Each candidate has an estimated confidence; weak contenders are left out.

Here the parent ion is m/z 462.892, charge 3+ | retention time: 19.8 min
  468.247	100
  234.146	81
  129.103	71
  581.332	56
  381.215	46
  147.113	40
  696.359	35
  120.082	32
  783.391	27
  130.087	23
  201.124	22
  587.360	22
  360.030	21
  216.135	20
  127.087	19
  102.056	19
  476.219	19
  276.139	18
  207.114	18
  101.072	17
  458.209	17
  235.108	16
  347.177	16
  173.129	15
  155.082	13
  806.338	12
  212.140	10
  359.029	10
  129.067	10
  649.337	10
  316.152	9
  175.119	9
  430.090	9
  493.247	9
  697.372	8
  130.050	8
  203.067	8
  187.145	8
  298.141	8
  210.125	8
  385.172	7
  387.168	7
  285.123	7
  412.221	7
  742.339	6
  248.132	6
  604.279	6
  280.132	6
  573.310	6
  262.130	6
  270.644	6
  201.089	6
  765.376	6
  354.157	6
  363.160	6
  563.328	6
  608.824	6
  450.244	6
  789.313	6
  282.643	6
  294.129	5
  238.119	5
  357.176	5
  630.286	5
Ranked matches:
- M(+15.99)KAEQSDLSFSK	secure
Theoretical neutral mass: 1385.6497 Da
Share of listed intensity explained: 75%
What each peak is: {"y1": 147.113, "y2": 234.146, "y3": 381.215, "y4": 468.247, "y5": 581.332, "y6": 696.359, "y7": 783.391, "b2": 276.139, "b3": 347.177, "b4": 476.219, "b5": 604.279, "b7": 806.338, "y1-18": 129.103, "y1-17": 130.087, "y2-18": 216.135, "y7-18": 765.376, "b2-64": 212.140, "b4-64": 412.221, "b4-18": 458.209, "b5-17(2+)": 294.129, "b7-64": 742.339, "b7-17": 789.313, "int(LS-28)": 173.129, "int(AE)": 201.089, "int(LS)": 201.124, "int(SD)": 203.067, "int(SF-28)": 207.114, "int(SF)": 235.108, "int(SDL-18)": 298.141, "int(SDL)": 316.152, "immonium Q": 101.072, "immonium E": 102.056, "immonium F": 120.082}

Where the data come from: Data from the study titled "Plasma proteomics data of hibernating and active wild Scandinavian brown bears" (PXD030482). organism=Ursus arctos arctos. Conditions of this sample: material: blood plasma (EDTA); extract: 50K MWCO filter permeate. Proteins were digested with trypsin. Fragmentation was carried out by HCD, with Q Exactive HF as the instrument.